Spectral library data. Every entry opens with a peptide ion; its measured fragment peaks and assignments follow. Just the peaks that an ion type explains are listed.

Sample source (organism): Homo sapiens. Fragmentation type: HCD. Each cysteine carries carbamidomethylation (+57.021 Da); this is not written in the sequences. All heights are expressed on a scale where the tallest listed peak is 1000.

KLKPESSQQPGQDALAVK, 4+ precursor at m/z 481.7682
mz=616.37 int=1000 y6,
mz=129.10 int=656 y1-18,
mz=898.50 int=583 b8,
mz=744.43 int=549 y7,
mz=501.34 int=472 y5,
mz=449.75 int=465 b8^2,
mz=801.45 int=415 y8,
mz=430.30 int=359 y4,
mz=317.22 int=352 y3,
mz=513.78 int=351 b9^2,
mz=283.14 int=347 internal QPG,
mz=727.40 int=316 y7-17,
mz=227.10 int=279 internal PE,
mz=147.11 int=252 y1,
mz=242.19 int=251 b2,
mz=398.17 int=208 internal PGQD,
mz=246.18 int=183 y2,
mz=155.08 int=164 internal PG,
mz=505.27 int=162 b9-17^2,
mz=371.19 int=156 internal DALA,
mz=784.42 int=155 y8-17,
mz=441.24 int=150 b8-17^2,
mz=370.28 int=138 b3,
mz=130.09 int=128 y1-17,
mz=314.13 int=125 internal PES,
mz=881.47 int=108 b8-17,
mz=504.78 int=91 b9-18^2,
mz=199.11 int=86 internal PE-28
Certainty: 99%

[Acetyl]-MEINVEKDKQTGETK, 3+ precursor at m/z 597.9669
mz=688.86 int=1000 y12^2,
mz=809.92 int=960 y14^2,
mz=174.06 int=730 b1,
mz=146.06 int=711 a1,
mz=745.40 int=688 y13^2,
mz=303.10 int=599 b2,
mz=248.16 int=486 y2,
mz=801.42 int=368 y14-17^2,
mz=631.84 int=281 y11^2,
mz=582.30 int=276 y10^2,
mz=800.92 int=268 y14-18^2,
mz=535.28 int=260 y5,
mz=680.35 int=241 y12-17^2,
mz=129.10 int=238 y1-18,
mz=906.46 int=201 y8,
mz=1163.59 int=170 y10,
mz=517.78 int=160 y9^2,
mz=663.33 int=157 y6,
mz=1034.55 int=156 y9,
mz=186.12 int=153 internal NV-28,
mz=339.17 int=143 internal EIN-18,
mz=147.11 int=140 y1,
mz=791.43 int=139 y7,
mz=736.89 int=138 y13-17^2,
mz=573.80 int=125 y10-18^2 iso1,
mz=228.14 int=122 internal IN,
mz=416.19 int=121 b3,
mz=434.23 int=118 y4,
mz=573.30 int=109 y10-18^2,
mz=357.18 int=108 internal EIN,
mz=214.12 int=103 internal NV
Certainty: 99%

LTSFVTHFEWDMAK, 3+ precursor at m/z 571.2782
mz=749.35 int=1000 y12^2,
mz=187.15 int=990 a2,
mz=926.41 int=707 y7,
mz=1063.47 int=546 y8,
mz=1164.52 int=532 y9,
mz=120.08 int=526 F immonium,
mz=800.37 int=521 y13^2 iso1,
mz=215.14 int=499 b2,
mz=349.19 int=489 y3,
mz=799.87 int=484 y13^2,
mz=207.11 int=479 internal SF-28,
mz=532.24 int=475 y8^2,
mz=582.76 int=442 y9^2,
mz=235.11 int=431 internal SF,
mz=147.11 int=419 y1,
mz=218.15 int=398 y2,
mz=129.10 int=372 y1-18,
mz=779.34 int=310 y6,
mz=632.30 int=299 y10^2,
mz=705.83 int=274 y11^2,
mz=197.13 int=243 b2-18,
mz=318.15 int=238 internal TSF-18,
mz=650.30 int=237 y5,
mz=130.09 int=233 y1-17,
mz=110.07 int=231 H immonium,
mz=464.22 int=201 y4,
mz=239.12 int=180 internal TH,
mz=336.16 int=157 internal TSF,
mz=334.18 int=155 internal SFV,
mz=1263.58 int=151 y10,
mz=201.12 int=129 y2-17
Certainty: 99%

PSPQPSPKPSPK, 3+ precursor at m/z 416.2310
mz=157.10 int=1000 a2,
mz=837.48 int=979 y8,
mz=226.12 int=801 internal PQ,
mz=185.09 int=728 b2,
mz=653.40 int=389 y6,
mz=129.10 int=360 y1-18,
mz=428.25 int=341 y4,
mz=410.21 int=317 b4,
mz=474.76 int=304 y9-17^2,
mz=575.31 int=303 y11^2,
mz=531.80 int=271 y10^2,
mz=244.17 int=259 y2,
mz=410.24 int=238 y4-18,
mz=198.12 int=231 internal PQ-28,
mz=101.07 int=186 Q immonium,
mz=474.27 int=149 y9-18^2,
mz=419.25 int=145 y8^2,
mz=147.11 int=130 y1,
mz=819.49 int=130 y8-18,
mz=354.87 int=116 y10^3,
mz=401.22 int=86 b8-18^2,
mz=226.15 int=81 y2-18
Certainty: 90%